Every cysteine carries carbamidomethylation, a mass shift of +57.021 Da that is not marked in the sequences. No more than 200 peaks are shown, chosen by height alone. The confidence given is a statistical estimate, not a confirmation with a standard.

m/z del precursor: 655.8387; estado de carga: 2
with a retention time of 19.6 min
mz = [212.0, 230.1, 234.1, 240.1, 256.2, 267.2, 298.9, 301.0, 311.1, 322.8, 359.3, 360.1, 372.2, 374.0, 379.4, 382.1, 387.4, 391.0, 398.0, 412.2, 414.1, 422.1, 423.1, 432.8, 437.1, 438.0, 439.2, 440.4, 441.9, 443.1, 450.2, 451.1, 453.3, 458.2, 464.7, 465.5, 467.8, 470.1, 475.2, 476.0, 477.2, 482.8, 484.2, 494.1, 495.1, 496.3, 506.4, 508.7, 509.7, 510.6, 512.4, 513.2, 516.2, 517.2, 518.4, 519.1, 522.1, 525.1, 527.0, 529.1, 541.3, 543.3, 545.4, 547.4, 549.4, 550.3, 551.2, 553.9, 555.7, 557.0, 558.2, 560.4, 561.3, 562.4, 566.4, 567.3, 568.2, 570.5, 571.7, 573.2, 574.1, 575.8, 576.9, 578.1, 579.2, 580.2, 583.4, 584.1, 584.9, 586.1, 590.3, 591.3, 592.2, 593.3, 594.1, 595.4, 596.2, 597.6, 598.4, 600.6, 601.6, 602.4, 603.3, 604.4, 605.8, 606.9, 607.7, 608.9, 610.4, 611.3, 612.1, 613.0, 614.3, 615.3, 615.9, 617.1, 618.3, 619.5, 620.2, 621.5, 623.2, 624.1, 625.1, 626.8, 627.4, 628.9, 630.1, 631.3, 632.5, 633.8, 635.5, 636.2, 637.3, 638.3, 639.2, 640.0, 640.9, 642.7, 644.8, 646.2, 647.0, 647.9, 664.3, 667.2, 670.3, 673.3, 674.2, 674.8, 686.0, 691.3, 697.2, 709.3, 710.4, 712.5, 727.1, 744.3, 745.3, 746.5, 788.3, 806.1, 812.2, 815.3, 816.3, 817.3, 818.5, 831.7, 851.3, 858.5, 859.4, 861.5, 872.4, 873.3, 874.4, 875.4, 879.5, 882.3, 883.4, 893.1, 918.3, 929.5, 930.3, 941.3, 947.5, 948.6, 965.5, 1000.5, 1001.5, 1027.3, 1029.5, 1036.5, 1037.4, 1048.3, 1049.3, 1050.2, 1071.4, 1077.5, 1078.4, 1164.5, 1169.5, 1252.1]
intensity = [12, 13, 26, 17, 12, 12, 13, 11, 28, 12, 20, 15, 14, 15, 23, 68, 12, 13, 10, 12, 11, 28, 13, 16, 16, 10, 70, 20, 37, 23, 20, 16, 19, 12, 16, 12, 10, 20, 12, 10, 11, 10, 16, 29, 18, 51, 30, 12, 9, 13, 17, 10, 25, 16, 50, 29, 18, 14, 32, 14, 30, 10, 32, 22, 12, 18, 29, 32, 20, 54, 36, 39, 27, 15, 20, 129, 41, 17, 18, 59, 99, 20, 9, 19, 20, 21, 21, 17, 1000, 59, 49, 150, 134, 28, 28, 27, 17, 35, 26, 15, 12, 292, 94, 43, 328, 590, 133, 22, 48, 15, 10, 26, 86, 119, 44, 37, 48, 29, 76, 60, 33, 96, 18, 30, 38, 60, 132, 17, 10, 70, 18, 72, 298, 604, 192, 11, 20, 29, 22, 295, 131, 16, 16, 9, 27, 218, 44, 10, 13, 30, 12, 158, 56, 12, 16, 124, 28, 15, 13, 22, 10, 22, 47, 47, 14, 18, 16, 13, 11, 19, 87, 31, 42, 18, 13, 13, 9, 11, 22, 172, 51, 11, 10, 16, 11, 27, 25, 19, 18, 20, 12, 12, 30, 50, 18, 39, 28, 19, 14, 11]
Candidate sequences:
#1 AAPAAGGAAAPAAESK (near certain, 99%)
Elemental formula: C55H91N17O20; Precursor error: +0.2 ppm; Bond coverage: 9 of 15; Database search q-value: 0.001; Neutral mass: 1309.663 Da; Termini: one end was not made by the enzyme; Residues whose order the peaks leave open: P3-A4, P11-E14, S15-K16
Ion assignments:
234.1 y2+
311.1 b4+
382.1 b5+
439.2 b6+
440.4 b6+ isotope
496.3 b7+
567.3 b8+
568.2 b8+ isotope
584.9 y14++
602.4 y6+
603.3 y6+ isotope
638.3 b9+
639.2 b9+ isotope
673.3 y7+
674.2 y7+ isotope
691.3 b10-H2O+
709.3 b10+
710.4 b10+ isotope
744.3 y8+
745.3 y8+ isotope
872.4 y10+
873.3 y10+ isotope
929.5 y11+
930.3 y11+ isotope
1000.5 y12+
1077.5 b14+
1078.4 b14+ isotope

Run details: Proteolytic enzyme: trypsin. Fragment ions were generated by CID. Fragment tolerance: 0.5 m/z.